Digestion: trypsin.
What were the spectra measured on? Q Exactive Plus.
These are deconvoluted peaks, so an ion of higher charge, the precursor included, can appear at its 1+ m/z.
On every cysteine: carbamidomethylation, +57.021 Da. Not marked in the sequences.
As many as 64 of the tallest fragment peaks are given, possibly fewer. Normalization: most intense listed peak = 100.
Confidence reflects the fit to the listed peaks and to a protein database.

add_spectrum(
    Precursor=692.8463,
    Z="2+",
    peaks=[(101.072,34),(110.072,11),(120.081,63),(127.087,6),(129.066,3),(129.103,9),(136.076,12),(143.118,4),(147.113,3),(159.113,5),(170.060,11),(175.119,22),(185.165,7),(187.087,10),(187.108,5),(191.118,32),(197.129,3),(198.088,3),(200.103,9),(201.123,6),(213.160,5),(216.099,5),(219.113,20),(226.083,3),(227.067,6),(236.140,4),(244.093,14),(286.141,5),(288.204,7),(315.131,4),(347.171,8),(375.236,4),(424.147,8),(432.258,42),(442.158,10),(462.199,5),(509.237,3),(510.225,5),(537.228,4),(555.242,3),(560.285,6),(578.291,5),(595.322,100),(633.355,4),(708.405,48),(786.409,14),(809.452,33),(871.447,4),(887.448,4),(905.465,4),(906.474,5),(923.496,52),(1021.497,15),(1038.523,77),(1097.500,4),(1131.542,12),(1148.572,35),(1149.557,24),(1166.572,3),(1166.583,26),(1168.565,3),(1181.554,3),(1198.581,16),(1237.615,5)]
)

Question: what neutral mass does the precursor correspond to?
The m/z less the proton mass (1.00728), all multiplied by 2, is 1383.678 Da.

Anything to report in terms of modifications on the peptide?
No, none to report.

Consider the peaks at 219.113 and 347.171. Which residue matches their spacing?
Spacing 128.058 -> glutamine (Q), residue mass 128.059.

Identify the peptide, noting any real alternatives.
FAQDNTIYGSIR (confidence 99%)

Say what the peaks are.
595.322 is y5, 1038.523 is y9, 120.081 is immonium F, 923.496 is y8, 708.405 is y6, 432.258 is y4, 1148.572 is y10-18, 101.072 is immonium Q, 809.452 is y7, 191.118 is a2, 1166.583 is y10, 1149.557 is y10-17, 175.119 is y1, 219.113 is b2, 1021.497 is y9-17, 244.093 is int(QD), 136.076 is immonium Y, 200.103 is int(AQ), 347.171 is b3, 288.204 is y2, 201.123 is int(SI), 462.199 is b4, 578.291 is y5-17, 906.474 is y8-17, 216.099 is int(NT), 1237.615 is y11, 315.131 is int(AQD), 375.236 is y3, 1097.500 is b10, 198.088 is int(NT-18)

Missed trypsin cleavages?
Missed cleavages: none.

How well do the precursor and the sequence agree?
Calculation gives m/z 692.8464, hence an error of -0.2 ppm.